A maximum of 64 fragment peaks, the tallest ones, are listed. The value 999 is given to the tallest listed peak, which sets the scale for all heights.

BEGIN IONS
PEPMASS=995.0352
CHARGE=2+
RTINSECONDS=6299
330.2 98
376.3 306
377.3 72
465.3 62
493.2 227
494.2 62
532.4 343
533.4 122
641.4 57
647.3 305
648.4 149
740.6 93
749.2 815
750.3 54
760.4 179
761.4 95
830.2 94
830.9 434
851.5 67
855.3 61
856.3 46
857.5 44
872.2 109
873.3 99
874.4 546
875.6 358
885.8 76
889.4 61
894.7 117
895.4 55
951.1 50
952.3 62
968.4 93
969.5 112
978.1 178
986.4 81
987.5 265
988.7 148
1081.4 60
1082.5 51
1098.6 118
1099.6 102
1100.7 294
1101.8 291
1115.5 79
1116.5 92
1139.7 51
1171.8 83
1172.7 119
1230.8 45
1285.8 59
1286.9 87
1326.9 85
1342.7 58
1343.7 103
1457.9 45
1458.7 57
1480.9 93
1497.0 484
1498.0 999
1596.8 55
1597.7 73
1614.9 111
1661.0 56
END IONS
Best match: SNQYPNNALLNIDGVK[+229.1629]
Estimated probability: 0.99
Also possible: nothing close
Monoisotopic mass: 1988.0530 Da
Precursor mass error: +1.4 ppm
Share of listed intensity explained: 63%
Cleavages seen: 12 of 15
Neutral mass: 1988.056 Da
Peaks accounted for:
- b3, 330.2
- y1, 376.3
- y1 M+1, 377.3
- a4, 465.3
- b4, 493.2
- b4 M+1, 494.2
- y3, 532.4
- y3 M+1, 533.4
- y4, 647.3
- y4 M+1, 648.4
- y12^2, 749.2
- y5, 760.4
- y5 M+1, 761.4
- y13^2, 830.9
- y6, 874.4
- y6 M+1, 875.6
- b8, 889.4
- y14^2, 894.7
- p-H2O^2, 986.4
- y7, 987.5
- y7 M+1, 988.7
- b10-NH3, 1098.6
- b10-NH3 M+1, 1099.6
- y8, 1100.7
- b10, 1115.5
- y9, 1171.8
- y10, 1285.8
- b12, 1342.7
- b13, 1457.9
- y12, 1497.0
- b15-NH3, 1596.8

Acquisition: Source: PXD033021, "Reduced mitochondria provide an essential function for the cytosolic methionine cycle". Sample: Paratrimastix pyriformis. The sample: material: cells; tmt channels: differential centrifugation subcellular fractions (LOPIT). Protein cleavage by trypsin. The spectra come from Orbitrap Fusion, and fragmentation was by CID. Low-resolution MS/MS; allow 0.5 m/z on fragment masses.